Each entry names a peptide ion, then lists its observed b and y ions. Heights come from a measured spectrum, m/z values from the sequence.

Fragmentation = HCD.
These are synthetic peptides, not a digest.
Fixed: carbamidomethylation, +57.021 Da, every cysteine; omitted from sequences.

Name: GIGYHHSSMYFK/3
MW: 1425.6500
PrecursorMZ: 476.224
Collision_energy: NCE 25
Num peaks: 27
147.113 3 y1
171.113 8 b2
228.134 1 b3
294.181 4 y2
333.161 1 b6++
376.677 1 b7++
381.678 1 y6++
420.193 1 b8++
450.208 2 y7++
457.245 1 y3
485.714 1 b9++
518.737 13 y8++
528.257 1 b5
567.245 1 b10++
588.285 1 y4
600.269 3 y9++
628.779 100 y10++
640.779 1 b11++
665.315 1 b6
675.317 2 y5
685.322 1 y11++
762.349 5 y6
839.379 1 b8
899.408 7 y7
970.420 1 b9
1036.467 1 y8
1133.483 1 b10

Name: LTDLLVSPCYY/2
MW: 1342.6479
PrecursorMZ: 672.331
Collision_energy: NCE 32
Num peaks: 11
182.081 85 y1
215.139 23 b2
330.166 94 b3
443.250 100 b4
505.175 34 y3
556.334 49 b5
602.228 66 y4
655.403 34 b6
689.260 86 y5
742.435 18 b7
999.518 10 b9

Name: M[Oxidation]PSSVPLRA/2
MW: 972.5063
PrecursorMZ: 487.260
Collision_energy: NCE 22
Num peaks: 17
228.650 11 y4++
245.095 47 b2
246.156 2 y2
278.184 1 y5++
332.127 12 b3
359.240 2 y3
365.216 1 y7++
413.743 14 y8++
419.159 6 b4
442.737 8 b8++
456.293 100 y4
518.228 16 b5
555.361 14 y5
642.393 35 y6
728.365 1 b7
729.425 60 y7
826.478 18 y8

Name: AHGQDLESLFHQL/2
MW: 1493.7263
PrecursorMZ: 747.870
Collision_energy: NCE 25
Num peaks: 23
209.103 100 b2
260.160 14 y2
266.125 20 b3
394.183 12 b4
397.219 34 y3
509.210 14 b5
544.288 15 y4
618.294 34 b11++
622.294 12 b6
657.372 8 y5
682.323 78 b12++
712.352 44 y12++
744.404 19 y6
751.337 19 b7
838.369 4 b8
873.446 15 y7
951.453 14 b9
986.531 15 y8
1098.521 34 b10
1101.557 14 y9
1229.616 6 y10
1235.580 24 b11
1286.638 100 y11

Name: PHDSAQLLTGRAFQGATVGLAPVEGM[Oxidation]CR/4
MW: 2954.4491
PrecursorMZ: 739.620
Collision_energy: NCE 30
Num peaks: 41
175.119 5 y1
235.119 15 b2
318.640 2 b6++
335.150 2 y2
350.146 6 b3
375.182 3 b7++
431.725 3 b8++
432.689 47 y7++
437.178 1 b4
468.207 6 y8++
482.248 2 b9++
508.215 4 b5
527.271 3 b15+++
539.206 15 y4
584.632 9 b17+++
588.810 1 b11++
624.328 4 b12++
636.274 8 b6
636.662 4 b19+++
668.249 26 y5
697.862 5 b13++
749.358 11 b7
761.892 15 b14++
767.317 12 y6
790.402 21 b15++
825.921 34 b16++
862.442 10 b8
864.370 100 y7
869.444 1 y25+++
874.443 2 b26+++
876.445 40 b17++
925.979 6 b18++
935.407 17 y8
953.473 2 y27+++
954.490 74 b19++
963.489 3 b9
1011.032 13 b20++
1046.550 12 b21++
1048.491 4 y9
1105.513 10 y10
1160.599 2 y22++

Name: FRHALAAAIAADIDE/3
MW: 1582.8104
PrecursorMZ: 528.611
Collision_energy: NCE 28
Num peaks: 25
148.060 49 y1
263.087 68 y2
304.177 2 b2
313.182 1 b5++
348.701 5 b6++
376.171 3 y3
384.219 18 b7++
419.738 76 b8++
441.236 1 b3
476.280 57 b9++
491.198 1 y4
511.798 67 b10++
547.317 24 b11++
604.830 100 b12++
625.357 7 b5
661.372 8 b13++
696.394 6 b6
718.878 11 y14++
718.886 11 b14++
767.431 8 b7
838.468 27 b8
951.552 10 b9
1022.589 4 b10
1093.626 1 b11
1208.653 12 b12

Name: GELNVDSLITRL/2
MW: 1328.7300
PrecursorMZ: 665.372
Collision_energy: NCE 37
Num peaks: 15
132.102 1 y1
187.071 36 b2
288.203 7 y2
300.155 12 b3
389.251 23 y3
414.198 6 b4
502.335 27 y4
513.267 5 b5
615.419 14 y5
702.451 66 y6
715.326 1 b7
817.478 100 y7
916.546 37 y8
1030.589 41 y9
1143.673 8 y10

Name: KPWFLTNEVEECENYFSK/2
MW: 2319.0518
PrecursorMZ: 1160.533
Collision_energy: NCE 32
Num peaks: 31
147.113 43 y1
226.155 73 b2
234.145 99 y2
381.213 100 y3
412.234 63 b3
544.277 77 y4
559.303 54 b4
658.320 57 y5
672.387 72 b5
687.340 16 b11++
773.434 26 b6
787.362 26 y6
887.477 24 b7
888.898 15 b14++
947.393 47 y7
970.430 19 b15++
1016.520 39 b8
1076.435 48 y8
1115.588 47 b9
1205.478 56 y9
1244.631 34 b10
1304.546 45 y10
1373.674 36 b11
1433.589 15 y11
1547.632 47 y12
1648.680 60 y13
1662.747 32 b13
1761.764 40 y14
1776.790 25 b14
1908.832 42 y15
1939.853 11 b15

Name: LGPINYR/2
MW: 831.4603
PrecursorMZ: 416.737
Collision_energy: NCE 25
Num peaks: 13
171.113 6 b2
175.119 1 y1
268.166 2 b3
283.158 1 y4++
331.685 100 y5++
338.182 2 y2
360.195 17 y6++
381.250 1 b4
452.225 22 y3
495.293 1 b5
565.309 14 y4
662.362 22 y5
719.383 35 y6

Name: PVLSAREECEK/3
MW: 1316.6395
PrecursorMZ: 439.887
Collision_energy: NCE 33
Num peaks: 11
147.113 33 y1
197.128 31 b2
276.155 4 y2
436.186 10 y3
461.208 4 y7++
504.724 26 y8++
521.753 8 b9++
561.266 100 y9++
610.801 61 y10++
921.409 4 y7
1008.441 14 y8

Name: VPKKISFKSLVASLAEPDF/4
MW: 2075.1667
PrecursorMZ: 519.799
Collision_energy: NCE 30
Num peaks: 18
166.086 100 y1
197.128 5 b2
281.113 14 y2
325.223 4 b3
378.166 45 y3
462.622 4 b13+++
500.317 5 b14+++
523.996 2 b15+++
564.861 6 b10++
566.402 4 b5
567.010 2 b16+++
614.395 10 b11++
649.913 15 b12++
693.429 54 b13++
749.971 42 b14++
785.490 41 b15++
850.011 29 b16++
1128.714 3 b10

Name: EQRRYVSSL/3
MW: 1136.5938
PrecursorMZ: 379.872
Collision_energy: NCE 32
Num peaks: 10
132.102 100 y1
219.134 21 y2
285.659 64 b4++
367.191 31 b5++
414.210 8 b3
416.725 44 b6++
460.241 68 b7++
503.757 37 b8++
832.442 6 b6
919.474 9 b7

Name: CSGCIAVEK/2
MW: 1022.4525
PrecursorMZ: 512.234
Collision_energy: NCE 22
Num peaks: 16
147.113 25 y1
248.070 50 b2
276.155 32 y2
305.091 9 b3
375.224 20 y3
388.702 2 y7++
432.218 2 y8++
446.261 37 y4
465.122 9 b4
559.345 17 y5
578.206 8 b5
649.243 9 b6
719.376 17 y6
776.397 100 y7
863.429 29 y8
877.354 3 b8